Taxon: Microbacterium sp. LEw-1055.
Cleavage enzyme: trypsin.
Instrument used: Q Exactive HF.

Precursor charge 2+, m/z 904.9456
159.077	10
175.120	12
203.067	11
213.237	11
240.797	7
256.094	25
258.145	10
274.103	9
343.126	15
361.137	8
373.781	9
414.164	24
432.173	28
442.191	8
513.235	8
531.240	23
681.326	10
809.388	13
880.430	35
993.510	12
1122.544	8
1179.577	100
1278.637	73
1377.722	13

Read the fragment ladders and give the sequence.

The precursor is at m/z 904.9456, its charge is 2+, and its neutral mass is 1807.877 Da.

y ions: C-terminus first, starting mass water plus a proton (19.018):
y1 175.120: +156.102 = R
y? 681.326: +506.206 = a stretch of undetermined residues
y? 809.388: +128.062 = Q
y? 880.430: +71.042 = A
y? 993.510: +113.080 = L/I
y? 1122.544: +129.034 = E
y? 1179.577: +57.033 = G
y? 1278.637: +99.060 = V
y? 1377.722: +99.085 = V
End of the y ladder to MH+: 431.16 = a stretch of undetermined residues

Here is the b series, read from the N-terminus and starting from a proton (1.007):
b2 159.077: +158.070 = a mass that would fit A + S, or G + T
b3 274.103: +115.026 = D
b4 361.137: +87.034 = S
b5 432.173: +71.036 = A
b6 531.240: +99.067 = V

From these steps alone: <gap 158.070>DSAVVGELAQ<gap 506.206>R. Any L could be I.

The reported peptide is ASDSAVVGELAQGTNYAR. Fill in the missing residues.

AS weighs 158.069, for the gap of 158.070.
GTNYA weighs 506.213, for the gap of 506.206.
The peptide's calculated mass is 1807.870 Da.

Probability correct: 99%
Identified fragments:
1179.577,y11
1278.637,y12
880.430,y8
432.173,b5
256.094,b3-H2O
414.164,b5-H2O
531.240,b6
343.126,b4-H2O
1377.722,y13
809.388,y7
993.510,y9
175.120,y1
203.067,internal SD
159.077,b2
258.145,internal SAV
681.326,y6
274.103,b3
513.235,b6-H2O
1122.544,y10
361.137,b4